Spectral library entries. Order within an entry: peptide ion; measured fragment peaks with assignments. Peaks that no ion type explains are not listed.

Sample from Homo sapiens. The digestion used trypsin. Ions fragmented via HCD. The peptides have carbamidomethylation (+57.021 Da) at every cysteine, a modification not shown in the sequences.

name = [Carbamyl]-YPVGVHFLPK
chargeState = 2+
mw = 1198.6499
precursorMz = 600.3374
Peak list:
110.072, 18% = immonium H;
120.081, 16% = immonium F;
129.102, 32% = y1-H2O;
130.086, 15% = y1-NH3;
136.076, 46% = immonium Y;
147.113, 31% = y1;
169.134, 56% = int PV-CO;
179.082, 28% = a1;
197.129, 26% = int PV;
207.077, 10% = b1;
226.155, 21% = y2-H2O;
244.166, 85% = y2;
254.150, 14% = int PVG;
285.134, 8% = int HF;
304.129, 12% = b2;
353.219, 7% = int PVGV;
357.249, 11% = y3;
398.219, 11% = int HFL;
399.236, 9% = y7^2+;
441.224, 18% = int GVHF;
448.773, 9% = y8^2+;
490.279, 8% = int PVGVH;
497.298, 100% = y9^2+;
504.318, 10% = y4;
591.818, 8% = parent-NH3^2+;
637.346, 17% = int PVGVHF;
641.377, 24% = y5;
740.448, 7% = y6;
797.468, 76% = y7;
896.536, 36% = y8;
993.583, 16% = y9
Posterior probability: 90%

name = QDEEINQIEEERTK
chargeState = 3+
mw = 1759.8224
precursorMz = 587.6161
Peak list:
101.071, 22% = a1;
102.055, 39% = immonium E;
129.102, 37% = y1-H2O;
130.086, 23% = y1-NH3;
147.113, 45% = y1;
226.082, 17% = b2-H2O;
227.065, 21% = b2-NH3;
241.081, 26% = int EE-H2O;
243.110, 23% = int NQ;
245.076, 13% = int DE;
259.093, 15% = int EE;
356.109, 18% = b3-NH3;
356.191, 7% = int INQ;
452.738, 19% = y7^2+;
484.167, 17% = b4-H2O;
508.257, 20% = y8-NH3^2+;
533.303, 17% = y4;
573.789, 43% = y9^2+;
581.609, 27% = parent-H2O^3+;
597.250, 16% = b5-H2O;
630.337, 30% = y10^2+;
662.346, 28% = y5;
711.291, 7% = b6-H2O;
748.327, 42% = b12-H2O^2+;
759.368, 12% = y12^2+;
773.376, 20% = y6-H2O;
791.388, 100% = y6;
816.889, 13% = y13^2+;
839.357, 23% = b7-H2O;
904.470, 42% = y7
Posterior probability: 99%

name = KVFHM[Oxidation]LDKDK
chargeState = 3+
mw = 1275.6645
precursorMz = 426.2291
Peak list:
110.072, 36% = immonium H;
120.081, 23% = immonium F;
129.103, 100% = y1-H2O;
130.087, 27% = y1-NH3;
147.113, 30% = y1;
211.144, 15% = b2-NH3;
244.130, 22% = y2-H2O;
248.140, 16% = b4-NH3^2+;
262.141, 29% = y2;
321.658, 5% = b5-NH3^2+;
351.194, 4% = y6-CH4SO^2+;
358.214, 5% = b3-NH3;
372.225, 5% = y3-H2O;
383.194, 5% = y6^2+;
384.204, 15% = int VFH;
390.235, 24% = y3;
404.897, 4% = parent-CH4SO^3+;
419.726, 25% = y7-CH4SO^2+;
420.557, 11% = parent-NH3^3+;
442.716, 11% = y7-H2O^2+;
451.725, 21% = y7^2+;
472.244, 5% = int LDKD;
493.259, 33% = y8-CH4SO^2+;
495.272, 13% = b4-NH3;
505.262, 21% = y4;
512.300, 15% = b4;
525.258, 28% = y8^2+;
525.762, 30% = y8^2+ isotope;
542.794, 30% = y9-CH4SO^2+;
574.795, 22% = y9^2+;
618.347, 30% = y5;
701.387, 32% = y6-CH4SO;
765.380, 17% = y6;
823.449, 5% = b7-CH4SO
Posterior probability: 99%

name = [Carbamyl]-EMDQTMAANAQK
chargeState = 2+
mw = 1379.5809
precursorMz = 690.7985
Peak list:
101.072, 16% = immonium Q;
102.056, 26% = immonium E;
104.053, 13% = immonium M;
129.103, 100% = y1-H2O;
130.087, 13% = y1-NH3;
145.061, 24% = a1;
147.113, 27% = y1;
173.056, 68% = b1;
257.125, 6% = int AAN;
258.146, 10% = y2-NH3;
275.172, 8% = y2;
304.100, 6% = b2;
314.147, 4% = int NAQ;
327.131, 6% = int DQT-H2O;
328.162, 8% = int AANA;
345.141, 6% = int DQT;
346.209, 9% = y3;
375.135, 13% = int MDQ;
460.250, 12% = y4;
531.288, 17% = y5;
602.325, 18% = y6;
630.216, 7% = b5-H2O;
733.370, 16% = y7;
834.417, 15% = y8;
945.436, 7% = y9-NH3
Posterior probability: 99%

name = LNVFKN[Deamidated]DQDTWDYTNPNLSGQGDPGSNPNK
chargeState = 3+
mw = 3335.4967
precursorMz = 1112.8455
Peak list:
212.102, 19% = int NP;
216.097, 5% = int TN;
228.134, 15% = b2;
261.156, 6% = y2;
325.187, 8% = int PNL;
327.202, 8% = b3;
358.209, 27% = y3;
472.250, 5% = y4;
713.356, 100% = y7;
741.354, 34% = y15^2+;
832.420, 5% = b7;
885.405, 24% = y9;
976.925, 7% = b16^2+;
1070.486, 31% = y11;
1154.014, 5% = b20-NH3^2+;
1157.511, 46% = y12;
1270.591, 9% = y13;
1477.643, 20% = b12;
1481.702, 38% = y15;
1838.781, 7% = b15-NH3;
1855.809, 23% = b15
Posterior probability: 95%